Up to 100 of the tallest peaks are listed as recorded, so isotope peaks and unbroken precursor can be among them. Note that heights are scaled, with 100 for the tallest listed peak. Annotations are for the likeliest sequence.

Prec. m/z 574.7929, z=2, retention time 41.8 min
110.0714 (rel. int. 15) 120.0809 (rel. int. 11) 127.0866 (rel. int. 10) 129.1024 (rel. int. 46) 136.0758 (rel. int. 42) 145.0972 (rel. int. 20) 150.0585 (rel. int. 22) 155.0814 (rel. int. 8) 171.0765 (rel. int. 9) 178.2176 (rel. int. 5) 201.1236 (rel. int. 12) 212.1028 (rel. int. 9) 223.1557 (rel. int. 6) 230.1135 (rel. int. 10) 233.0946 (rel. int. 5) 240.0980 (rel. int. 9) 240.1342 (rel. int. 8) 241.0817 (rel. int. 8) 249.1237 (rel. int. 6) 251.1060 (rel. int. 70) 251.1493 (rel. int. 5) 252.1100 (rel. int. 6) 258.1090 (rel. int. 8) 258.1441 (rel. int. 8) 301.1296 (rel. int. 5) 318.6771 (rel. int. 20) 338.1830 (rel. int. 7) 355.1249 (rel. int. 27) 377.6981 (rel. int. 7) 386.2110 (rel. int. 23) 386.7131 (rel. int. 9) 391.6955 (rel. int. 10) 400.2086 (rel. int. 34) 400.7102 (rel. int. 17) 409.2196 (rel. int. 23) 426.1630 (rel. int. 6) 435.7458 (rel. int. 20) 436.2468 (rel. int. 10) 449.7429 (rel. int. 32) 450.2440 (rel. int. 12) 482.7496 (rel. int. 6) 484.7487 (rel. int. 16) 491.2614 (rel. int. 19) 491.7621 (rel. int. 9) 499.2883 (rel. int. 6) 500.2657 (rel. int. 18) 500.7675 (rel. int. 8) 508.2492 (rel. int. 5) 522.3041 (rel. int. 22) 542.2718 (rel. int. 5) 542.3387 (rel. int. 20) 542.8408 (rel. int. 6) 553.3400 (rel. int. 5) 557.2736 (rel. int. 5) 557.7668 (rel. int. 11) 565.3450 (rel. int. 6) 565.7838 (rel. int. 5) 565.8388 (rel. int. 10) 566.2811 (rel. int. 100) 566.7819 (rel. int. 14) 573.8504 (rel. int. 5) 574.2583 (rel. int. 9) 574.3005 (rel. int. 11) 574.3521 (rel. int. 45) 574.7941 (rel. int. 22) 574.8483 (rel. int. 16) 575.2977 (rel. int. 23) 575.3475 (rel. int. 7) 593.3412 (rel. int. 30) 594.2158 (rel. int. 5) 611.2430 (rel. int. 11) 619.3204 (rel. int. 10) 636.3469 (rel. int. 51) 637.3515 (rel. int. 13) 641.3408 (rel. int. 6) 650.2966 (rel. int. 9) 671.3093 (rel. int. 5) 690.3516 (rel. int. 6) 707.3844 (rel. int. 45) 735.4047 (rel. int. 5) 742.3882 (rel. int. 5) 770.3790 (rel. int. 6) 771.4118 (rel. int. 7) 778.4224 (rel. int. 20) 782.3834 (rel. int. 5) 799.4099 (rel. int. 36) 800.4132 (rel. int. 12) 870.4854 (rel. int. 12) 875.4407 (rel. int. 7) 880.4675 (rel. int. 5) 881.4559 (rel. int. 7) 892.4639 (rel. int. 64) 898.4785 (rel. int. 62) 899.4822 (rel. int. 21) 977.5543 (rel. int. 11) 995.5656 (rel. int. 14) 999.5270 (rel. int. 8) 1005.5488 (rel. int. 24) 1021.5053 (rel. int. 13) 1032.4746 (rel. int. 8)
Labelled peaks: 150.06 y1; 251.11 y2; 650.30 y5; 258.14 b2; 499.29 b4; 636.35 b5; 318.68 b5++; 799.41 b6; 400.21 b6++; 898.48 b7; 449.74 b7++; 999.53 b8; 500.27 b8++; 233.09 y2-H2O; 240.13 b2-H2O; 619.32 b5-NH3; 782.38 b6-NH3; 391.70 b6-NH3++; 880.47 b7-H2O; 881.46 b7-NH3; 491.26 b8-H2O++; 771.41 a6; 870.49 a7; 565.78 precursor-H2O++; 566.28 precursor-NH3++; 574.79 precursor++; 201.12 internal VT; 301.13 internal HY; 508.25 internal ELQH; 542.27 internal LQHY; 110.07 imm. H; 136.08 imm. Y; 252.11 y2 iso1; 400.71 b6++ iso1; 450.24 b7++ iso1; 491.76 b8-H2O++ iso1; 500.77 b8++ iso1; 566.78 precursor-NH3++ iso1; 575.30 precursor++ iso1; 637.35 b5 iso1; 800.41 b6 iso1; 899.48 b7 iso1
Best hit: KELQHYVTM
Confidence in the match: 99%
Elemental formula: C51H81N13O15S | Mass error: +1.5 ppm | Bond coverage: 6 of 8 | Source protein: Serine/threonine-protein kinase mTOR (MTOR, P42345) | Organism: Homo sapiens | Observed mass: 1147.571 Da
Another precursor seems to contribute: QENANALARY, charge 2, m/z 575.29; its peaks: 258.11 b2; 338.18 y2; 409.22 y3; 522.30 y4; 593.34 y5; 707.38 y6; 778.42 y7; 892.46 y8; 1021.51 y9

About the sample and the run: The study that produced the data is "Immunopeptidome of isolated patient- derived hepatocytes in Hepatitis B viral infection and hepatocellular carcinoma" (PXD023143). Species: Homo sapiens. Sample conditions: extract: HLA-I bound peptides (immunoprecipitation). Was there a digestion step? No, the peptides were measured without protease treatment. Setup: Orbitrap Fusion Lumos, HCD.